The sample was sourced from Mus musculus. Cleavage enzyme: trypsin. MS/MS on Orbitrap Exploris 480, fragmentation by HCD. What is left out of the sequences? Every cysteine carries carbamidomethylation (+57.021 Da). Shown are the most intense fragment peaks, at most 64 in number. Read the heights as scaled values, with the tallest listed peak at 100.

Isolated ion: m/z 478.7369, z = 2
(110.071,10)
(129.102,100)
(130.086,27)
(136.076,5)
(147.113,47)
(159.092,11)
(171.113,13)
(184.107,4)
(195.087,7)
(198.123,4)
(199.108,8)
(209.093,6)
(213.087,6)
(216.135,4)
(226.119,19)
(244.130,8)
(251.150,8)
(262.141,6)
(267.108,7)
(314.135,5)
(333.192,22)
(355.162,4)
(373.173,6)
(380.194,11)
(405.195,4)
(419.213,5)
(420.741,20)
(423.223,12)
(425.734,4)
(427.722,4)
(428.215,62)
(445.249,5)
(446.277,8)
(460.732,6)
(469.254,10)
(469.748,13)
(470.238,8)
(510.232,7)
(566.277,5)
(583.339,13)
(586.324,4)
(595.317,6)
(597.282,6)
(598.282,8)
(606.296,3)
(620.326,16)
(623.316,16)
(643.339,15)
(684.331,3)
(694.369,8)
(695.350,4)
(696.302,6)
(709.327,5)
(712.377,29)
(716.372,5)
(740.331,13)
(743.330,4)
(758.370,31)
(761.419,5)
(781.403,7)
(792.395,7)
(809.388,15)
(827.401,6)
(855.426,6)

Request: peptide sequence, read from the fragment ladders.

A precursor at m/z 478.7369 with charge 2+ means a neutral mass of 955.459 Da.

y fragments, read from the C-terminus, starting with one water and one proton (19.018):
y1 147.113: +128.095 = K
y2 262.141: +115.028 = D
y 586.324: +324.183 = an unread stretch
y 643.339: +57.015 = G
y 758.370: +115.031 = perhaps D
y 855.426: +97.056 = P
From the final y ion to the whole peptide (MH+): 101.04 = T

Series: b; read from: N-terminus; start: a proton (1.007):
b2 199.108: +198.101 = a gap consistent with P + T
b3 314.135: +115.027 = perhaps D

That gives TP<115.027>G<324.183>DK; these steps do not settle the rest.

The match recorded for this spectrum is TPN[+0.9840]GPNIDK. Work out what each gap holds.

- N[+0.9840]: calculated 115.027, observed 115.027
- PNI: calculated 324.180, observed 324.183
Whole peptide: calculated 955.461 Da, measured 955.459.

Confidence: almost certain
Matched peaks: 129.10 = y1-H2O; 130.09 = y1-NH3; 147.11 = y1; 171.11 = a2; 199.11 = b2; 244.13 = y2-H2O; 262.14 = y2; 314.14 = b3; 419.21 = y8-H2O 2+; 428.22 = y8 2+; 586.32 = y5; 643.34 = y6; 758.37 = y7; 855.43 = y8